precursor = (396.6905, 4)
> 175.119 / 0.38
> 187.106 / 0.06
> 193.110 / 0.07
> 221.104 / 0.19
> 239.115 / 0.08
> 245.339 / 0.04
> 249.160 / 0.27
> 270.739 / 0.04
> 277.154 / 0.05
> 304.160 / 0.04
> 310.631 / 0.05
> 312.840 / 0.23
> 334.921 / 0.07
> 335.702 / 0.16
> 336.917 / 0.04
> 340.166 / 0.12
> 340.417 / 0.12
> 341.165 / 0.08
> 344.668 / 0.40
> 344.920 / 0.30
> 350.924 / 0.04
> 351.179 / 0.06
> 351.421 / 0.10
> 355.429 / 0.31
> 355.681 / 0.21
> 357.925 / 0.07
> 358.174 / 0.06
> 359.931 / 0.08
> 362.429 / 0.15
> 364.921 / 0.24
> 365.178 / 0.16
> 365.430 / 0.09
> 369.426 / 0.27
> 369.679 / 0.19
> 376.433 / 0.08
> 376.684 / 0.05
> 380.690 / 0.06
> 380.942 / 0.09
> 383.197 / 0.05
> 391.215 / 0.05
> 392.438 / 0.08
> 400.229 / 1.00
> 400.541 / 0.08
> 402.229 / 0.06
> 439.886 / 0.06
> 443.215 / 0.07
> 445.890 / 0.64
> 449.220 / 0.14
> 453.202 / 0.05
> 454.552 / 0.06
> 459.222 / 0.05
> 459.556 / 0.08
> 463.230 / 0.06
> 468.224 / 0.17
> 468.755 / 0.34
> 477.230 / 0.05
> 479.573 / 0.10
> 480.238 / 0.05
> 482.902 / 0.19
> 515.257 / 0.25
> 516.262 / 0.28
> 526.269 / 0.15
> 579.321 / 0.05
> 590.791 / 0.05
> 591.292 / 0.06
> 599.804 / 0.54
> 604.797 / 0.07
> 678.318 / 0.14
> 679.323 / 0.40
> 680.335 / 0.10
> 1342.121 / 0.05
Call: M[Oxidation]THFDHERIPER
Confidence: 0.99
Alternative assignments: none close
PTMs: oxidation on M1
Elemental formula: C67H102N22O21S
Matched intensity: 38%
Assignments: 175.119 y(1), 304.160 y(2), 312.840 y(7)+++, 335.702 y(5)++, 351.179 y(8)+++, 359.931 y(11)++++, 380.690 parent-CH4SO++++, 380.942 parent-CH4SO++++ isotope, 392.438 parent-NH3++++, 400.229 y(6)++, 445.890 y(10)+++, 468.755 y(7)++, 479.573 y(11)+++, 526.269 y(8)++, 591.292 y(9)-NH3++, 599.804 y(9)++

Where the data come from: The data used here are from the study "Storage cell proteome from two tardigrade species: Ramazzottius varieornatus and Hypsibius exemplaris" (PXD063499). Organisms in this study: Ramazzottius varieornatus and Hypsibius exemplaris. Sample conditions: material: storage cells; treatment: starved 48 h. The digestion used trypsin. These are HCD spectra acquired on Orbitrap Exploris 480.